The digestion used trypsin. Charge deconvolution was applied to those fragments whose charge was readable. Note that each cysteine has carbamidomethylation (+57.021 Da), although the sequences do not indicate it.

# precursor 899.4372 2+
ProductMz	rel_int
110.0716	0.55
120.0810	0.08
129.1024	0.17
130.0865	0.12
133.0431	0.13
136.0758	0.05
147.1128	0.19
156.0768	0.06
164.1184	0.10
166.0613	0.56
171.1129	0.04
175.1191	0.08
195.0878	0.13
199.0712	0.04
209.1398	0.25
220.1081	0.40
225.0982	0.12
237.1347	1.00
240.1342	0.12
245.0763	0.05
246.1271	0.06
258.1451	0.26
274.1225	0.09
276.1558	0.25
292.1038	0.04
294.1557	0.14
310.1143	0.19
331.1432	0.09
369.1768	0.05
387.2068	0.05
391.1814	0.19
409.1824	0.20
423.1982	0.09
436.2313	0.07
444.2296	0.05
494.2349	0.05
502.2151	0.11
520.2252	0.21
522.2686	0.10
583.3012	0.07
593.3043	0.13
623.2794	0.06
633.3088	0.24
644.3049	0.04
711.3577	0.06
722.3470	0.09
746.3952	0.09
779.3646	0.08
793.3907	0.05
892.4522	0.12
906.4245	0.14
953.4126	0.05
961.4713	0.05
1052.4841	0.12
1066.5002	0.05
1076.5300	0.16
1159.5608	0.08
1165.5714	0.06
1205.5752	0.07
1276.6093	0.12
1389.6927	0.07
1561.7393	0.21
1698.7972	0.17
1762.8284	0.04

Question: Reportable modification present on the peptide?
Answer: No, there is none to report.

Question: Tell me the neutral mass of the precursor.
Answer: A neutral mass of 1796.860 Da follows from (m/z − 1.00728) × 2.

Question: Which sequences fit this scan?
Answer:
* VHGDLAEGLCIIEDEK - near certain, 99%

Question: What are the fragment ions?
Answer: 110.0716: imm. H, 129.1024: y(1)-H2O, 130.0865: y(1)-NH3, 133.0431: imm. C(cam), 147.1128: y(1), 171.1129: GL internal, 195.0878: HG internal, 209.1398: a(2), 237.1347: b(2), 245.0763: ED internal, 246.1271: LC-CO internal, 258.1451: y(2)-H2O, 274.1225: LC internal, 276.1558: y(2), 294.1557: b(3), 310.1143: HGD internal, 331.1432: GLC internal, 387.2068: LCI internal, 391.1814: y(3), 409.1824: b(4), 423.1982: HGDL internal, 444.2296: GLCI internal, 502.2151: y(4)-H2O, 520.2252: y(4), 522.2686: b(5), 593.3043: b(6), 633.3088: y(5), 722.3470: b(7), 746.3952: y(6), 779.3646: b(8), 892.4522: b(9), 906.4245: y(7), 1052.4841: b(10), 1076.5300: y(9), 1165.5714: b(11), 1205.5752: y(10), 1276.6093: y(11), 1389.6927: y(12), 1561.7393: y(14), 1698.7972: y(15)

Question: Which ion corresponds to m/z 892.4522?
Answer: The ion observed at m/z 892.4522 is b(9). It represents the first 9 residues (VHGDLAEGL), charge 1+.